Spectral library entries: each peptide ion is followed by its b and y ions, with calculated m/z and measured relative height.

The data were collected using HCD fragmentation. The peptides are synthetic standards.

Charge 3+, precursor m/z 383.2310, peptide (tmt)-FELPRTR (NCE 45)
175.119|67 [y(1)];265.164|14 [y(4)++];276.167|27 [y(2)];321.706|11 [y(5)++];377.239|100 [b(1)];386.227|3 [y(6)++];506.281|57 [b(2)];529.320|6 [y(4)];619.365|4 [b(3)]

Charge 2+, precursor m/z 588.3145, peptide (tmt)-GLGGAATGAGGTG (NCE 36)
177.087|32 [y(2)];234.108|6 [y(3)];287.192|8 [b(1)];362.167|3 [y(5)];400.276|15 [b(2)];457.297|11 [b(3)];514.319|27 [b(4)];585.356|100 [b(5)];656.393|98 [b(6)];757.441|43 [b(7)];
814.462|75 [b(8)];885.499|51 [b(9)];942.521|35 [b(10)];999.542|17 [b(11)]

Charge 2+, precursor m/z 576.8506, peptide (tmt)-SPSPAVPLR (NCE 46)
175.119|100 [y(1)];288.203|7 [y(2)];317.202|60 [b(1)];326.711|2 [y(6)++];385.256|45 [y(3)];414.255|2 [b(2)];484.324|8 [y(4)];501.287|52 [b(3)];555.361|7 [y(5)];598.340|3 [b(4)];
652.414|22 [y(6)];669.377|66 [b(5)];739.446|8 [y(7)];768.445|14 [b(6)];836.499|27 [y(8)]

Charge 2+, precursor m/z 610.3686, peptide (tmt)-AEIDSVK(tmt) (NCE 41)
301.207|50 [b(1)];376.276|93 [y(1)];430.250|63 [b(2)];475.344|12 [y(2)];543.334|29 [b(3)];562.376|75 [y(3)];658.361|100 [b(4)];677.403|10 [y(4)];745.393|49 [b(5)];790.487|15 [y(5)];
844.461|14 [b(6)];919.530|10 [y(6)]

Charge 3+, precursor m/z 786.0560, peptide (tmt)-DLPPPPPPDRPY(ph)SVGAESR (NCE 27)
175.119|10 [y(1)];262.151|46 [y(2)];345.197|31 [b(1)];458.281|92 [b(2)];519.252|5 [y(5)];555.334|16 [b(3)];601.272|52 [y(10)++];656.367|48 [b(10)++];707.312|14 [y(12)++];755.838|15 [y(13)++];
804.364|15 [y(14)++];852.891|30 [y(15)++];901.417|37 [y(16)++];949.943|100 [y(17)++];983.487|6 [b(16)++];1006.485|16 [y(18)++];1045.435|23 [y(9)];1048.009|53 [b(17)++];1155.625|12 [b(9)];1510.669|6 [y(13)]

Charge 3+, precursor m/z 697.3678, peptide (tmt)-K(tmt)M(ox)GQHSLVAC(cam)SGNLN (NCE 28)
133.061|18 [y(1)];246.145|26 [y(2)];360.188|3 [y(3)];417.209|2 [y(4)];460.275|3 [b(4)++];504.241|5 [y(5)];528.805|13 [b(5)++];572.321|19 [b(6)++];628.863|32 [b(7)++];664.272|2 [y(6)];
678.397|79 [b(8)++];713.916|61 [b(9)++];735.309|2 [y(7)];793.931|26 [b(10)++];837.447|11 [b(11)++];865.958|26 [b(12)++];922.979|100 [b(13)++];979.521|11 [b(14)++]

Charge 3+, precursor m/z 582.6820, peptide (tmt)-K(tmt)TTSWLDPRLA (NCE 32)
294.218|1 [b(1)++];344.742|1 [b(2)++];395.265|2 [b(3)++];438.781|5 [b(4)++];456.293|96 [y(4)];531.821|6 [b(5)++];588.363|4 [b(6)++];645.877|100 [b(7)++]